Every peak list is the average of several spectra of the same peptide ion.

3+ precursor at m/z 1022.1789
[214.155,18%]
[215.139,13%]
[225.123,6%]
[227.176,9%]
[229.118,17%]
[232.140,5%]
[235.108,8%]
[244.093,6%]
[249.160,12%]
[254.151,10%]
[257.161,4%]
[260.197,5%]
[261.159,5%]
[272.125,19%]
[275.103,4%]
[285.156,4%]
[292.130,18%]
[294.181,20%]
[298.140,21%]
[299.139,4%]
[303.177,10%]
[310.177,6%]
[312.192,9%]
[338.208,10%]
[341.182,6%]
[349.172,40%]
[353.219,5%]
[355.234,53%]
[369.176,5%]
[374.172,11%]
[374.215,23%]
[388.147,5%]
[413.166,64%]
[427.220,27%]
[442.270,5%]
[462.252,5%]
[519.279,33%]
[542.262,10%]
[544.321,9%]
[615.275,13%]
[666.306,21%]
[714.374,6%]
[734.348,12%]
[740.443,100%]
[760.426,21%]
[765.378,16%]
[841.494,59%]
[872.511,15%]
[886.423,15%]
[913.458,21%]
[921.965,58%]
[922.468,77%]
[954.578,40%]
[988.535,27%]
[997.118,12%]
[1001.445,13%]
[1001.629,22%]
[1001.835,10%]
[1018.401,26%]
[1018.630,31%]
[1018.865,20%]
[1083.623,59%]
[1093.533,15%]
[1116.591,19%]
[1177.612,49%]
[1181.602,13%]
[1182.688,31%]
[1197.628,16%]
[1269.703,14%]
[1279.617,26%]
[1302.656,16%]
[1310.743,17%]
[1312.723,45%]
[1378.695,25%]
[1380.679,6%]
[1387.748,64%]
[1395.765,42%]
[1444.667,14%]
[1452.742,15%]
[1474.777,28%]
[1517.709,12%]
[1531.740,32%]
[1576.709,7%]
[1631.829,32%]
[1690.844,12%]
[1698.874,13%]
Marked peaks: 232.140 y(2), 303.177 y(3), 374.215 y(4), 544.321 y(6), 740.443 y(8), 841.494 y(9), 954.578 y(10), 1083.623 y(11), 1182.688 y(12), 1310.743 y(14), 1698.874 y(18), 292.130 b(2), 734.348 b(6), 1378.695 y(28)-NH3^2, 275.103 b(2)-NH3, 272.125 int(VGD), 294.181 int(LTP-H2O), 312.192 int(LTP)
Sequences that fit:
- YQNTNIEGIYAVGDN[+0.9840]TGAVELTPVAVAAGR | high
Modified residues: deamidation on N15; Theoretical neutral mass: 3063.5149 Da; Order taken from the database: Y1-Q2, N3-I6, E7-V12, G13-T16, G17-A18, P23-V24, A25-V26, G29-R30

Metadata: Species: Escherichia coli. Fragmentation was carried out by HCD.